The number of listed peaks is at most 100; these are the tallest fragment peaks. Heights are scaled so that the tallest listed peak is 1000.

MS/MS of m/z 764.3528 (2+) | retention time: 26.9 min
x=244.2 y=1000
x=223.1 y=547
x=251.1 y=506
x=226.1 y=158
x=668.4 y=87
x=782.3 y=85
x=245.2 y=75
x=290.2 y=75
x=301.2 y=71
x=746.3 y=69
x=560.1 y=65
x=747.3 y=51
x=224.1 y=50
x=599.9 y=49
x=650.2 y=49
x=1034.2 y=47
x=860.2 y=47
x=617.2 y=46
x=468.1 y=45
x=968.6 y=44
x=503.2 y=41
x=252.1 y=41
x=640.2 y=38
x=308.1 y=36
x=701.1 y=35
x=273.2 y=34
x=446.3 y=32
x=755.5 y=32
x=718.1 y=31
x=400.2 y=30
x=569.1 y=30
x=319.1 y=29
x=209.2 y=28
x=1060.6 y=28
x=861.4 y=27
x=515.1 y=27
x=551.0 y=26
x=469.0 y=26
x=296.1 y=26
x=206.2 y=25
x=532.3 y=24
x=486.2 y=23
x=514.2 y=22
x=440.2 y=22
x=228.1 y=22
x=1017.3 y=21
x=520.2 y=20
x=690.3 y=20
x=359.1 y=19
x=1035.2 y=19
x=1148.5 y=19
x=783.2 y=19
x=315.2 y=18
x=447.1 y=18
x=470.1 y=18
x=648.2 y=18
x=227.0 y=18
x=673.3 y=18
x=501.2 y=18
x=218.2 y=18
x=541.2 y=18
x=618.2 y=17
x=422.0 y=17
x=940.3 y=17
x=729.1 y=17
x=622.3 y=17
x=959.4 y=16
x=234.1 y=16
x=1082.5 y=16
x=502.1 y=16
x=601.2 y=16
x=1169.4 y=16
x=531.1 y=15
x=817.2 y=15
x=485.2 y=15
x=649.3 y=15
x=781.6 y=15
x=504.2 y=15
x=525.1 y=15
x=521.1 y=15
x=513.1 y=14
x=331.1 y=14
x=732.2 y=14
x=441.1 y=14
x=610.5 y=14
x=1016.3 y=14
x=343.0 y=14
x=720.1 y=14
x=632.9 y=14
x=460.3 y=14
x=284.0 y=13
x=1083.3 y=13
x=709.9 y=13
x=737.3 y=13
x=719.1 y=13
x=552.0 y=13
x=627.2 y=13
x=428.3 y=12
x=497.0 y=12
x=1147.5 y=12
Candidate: HLGC(+57.02)TVNWNSDPK
Estimated probability: 99%
Chemical formula: C65H98N20O21S
Theoretical neutral mass: 1526.6936 Da
Error: -1.7 ppm
Bond coverage: 9 of 12
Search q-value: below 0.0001
Source protein: Menaquinol:cytochrome c reductase iron-sulfur subunit (qcrA, P46911)
Protein's organism: Bacillus subtilis
Observed mass: 1526.691 Da
Order taken from the database: H1-L2, S10-D11, P12-K13
Fragment annotation:
223.1 a2
226.1 y2-H2O
244.2 y2
251.1 b2
290.2 b3-H2O
308.1 b3
440.2 a4
446.3 y4
468.1 b4
560.1 y5
569.1 b5
650.2 b6-H2O
668.4 b6
746.3 y6
755.5 parent-H2O 2+
782.3 b7
783.2 b7 M+1
860.2 y7
861.4 y7 M+1
1060.6 y9

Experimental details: Sample organism: Bacillus subtilis subsp. subtilis NCIB 3610 = ATCC 6051 = DSM 10. Digested with trypsin. Fragmentation was done with HCD. Fragment masses are of low resolution, good to about 0.5 m/z.